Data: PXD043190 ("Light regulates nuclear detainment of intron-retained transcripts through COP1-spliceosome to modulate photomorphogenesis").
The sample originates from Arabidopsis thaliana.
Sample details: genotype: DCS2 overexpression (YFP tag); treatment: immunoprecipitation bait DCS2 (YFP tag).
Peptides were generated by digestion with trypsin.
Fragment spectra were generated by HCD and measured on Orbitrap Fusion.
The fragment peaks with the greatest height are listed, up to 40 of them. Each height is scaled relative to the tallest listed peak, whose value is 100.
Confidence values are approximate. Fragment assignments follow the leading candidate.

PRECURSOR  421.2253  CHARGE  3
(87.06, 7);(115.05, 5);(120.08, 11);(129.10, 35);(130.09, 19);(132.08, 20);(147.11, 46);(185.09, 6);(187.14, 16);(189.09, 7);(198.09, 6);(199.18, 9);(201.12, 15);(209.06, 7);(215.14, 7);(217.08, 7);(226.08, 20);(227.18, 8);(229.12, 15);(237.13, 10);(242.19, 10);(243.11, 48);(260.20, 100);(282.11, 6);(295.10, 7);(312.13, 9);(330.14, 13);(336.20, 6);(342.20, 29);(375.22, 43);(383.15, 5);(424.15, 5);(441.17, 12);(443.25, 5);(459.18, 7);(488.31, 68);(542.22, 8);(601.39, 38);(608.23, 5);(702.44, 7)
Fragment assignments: 147.11 -> y1 +K, 260.20 -> y2 +L, 375.22 -> y3 +D, 488.31 -> y4 +L, 601.39 -> y5 +L, 702.44 -> y6 +T, 243.11 -> b2 +NQ, 330.14 -> b3 +S, 459.18 -> b4 +E, 129.10 -> y1-H2O, 130.09 -> y1-NH3, 242.19 -> y2-H2O, 226.08 -> b2-NH3, 312.13 -> b3-H2O, 441.17 -> b4-H2O, 542.22 -> b5-H2O, 87.06 -> a1, 187.14 -> int TL-CO, 189.09 -> int SE-CO, 199.18 -> int LL-CO, 201.12 -> int LD-CO, 215.14 -> int TL, 217.08 -> int SE, 227.18 -> int LL, 229.12 -> int LD, 342.20 -> int LLD, 443.25 -> int TLLD
Best candidate: NQSETTLLDLK - 99%
PTMs: none
Molecular formula: C53H92N14O21
Share of listed intensity explained: 86%
Precursor neutral mass: 1260.654 Da
Order not fixed by the main ion series: N1-Q2